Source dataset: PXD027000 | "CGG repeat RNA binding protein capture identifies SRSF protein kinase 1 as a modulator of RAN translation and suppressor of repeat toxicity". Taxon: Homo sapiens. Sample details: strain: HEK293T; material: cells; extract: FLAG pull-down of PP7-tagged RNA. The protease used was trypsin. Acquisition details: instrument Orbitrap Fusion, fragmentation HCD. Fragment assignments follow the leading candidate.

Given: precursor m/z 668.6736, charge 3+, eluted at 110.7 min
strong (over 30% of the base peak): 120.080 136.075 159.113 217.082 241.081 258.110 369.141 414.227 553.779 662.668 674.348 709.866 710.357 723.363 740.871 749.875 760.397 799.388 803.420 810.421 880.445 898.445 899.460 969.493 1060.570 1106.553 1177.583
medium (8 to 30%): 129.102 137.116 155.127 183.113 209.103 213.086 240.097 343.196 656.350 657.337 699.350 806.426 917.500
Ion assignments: {"y1": 155.127, "y3": 414.227, "y6": 799.388, "y7": 898.445, "y8": 969.493, "y10": 1177.583, "y12(2+)": 674.348, "y13(2+)": 709.866, "y14(2+)": 760.397, "b2": 258.110, "b11": 1106.553, "b11(2+)": 553.779, "y1-H2O": 137.116, "b2-H2O": 240.097, "b2-NH3": 241.081, "b3-NH3": 369.141, "b7-H2O": 710.357, "b9-H2O": 880.445, "b14-NH3(2+)": 723.363, "p-H2O(3+)": 662.668, "int AH": 209.103, "int VTAA": 343.196}
Candidate sequences:
* QEQVTAAVAHAVEQQMQK(+8.01) 99%
Bond coverage: 10 of 17
Protein match: Calcium homeostasis endoplasmic reticulum protein (CHERP, Q8IWX8)
Location: 128-145
Organism: Homo sapiens
Precursor neutral mass: 2002.999 Da
Residues the ladder does not order: Q1-E2, Q3-V4, A7-V8, A9-H10, E13-Q15, M16-Q17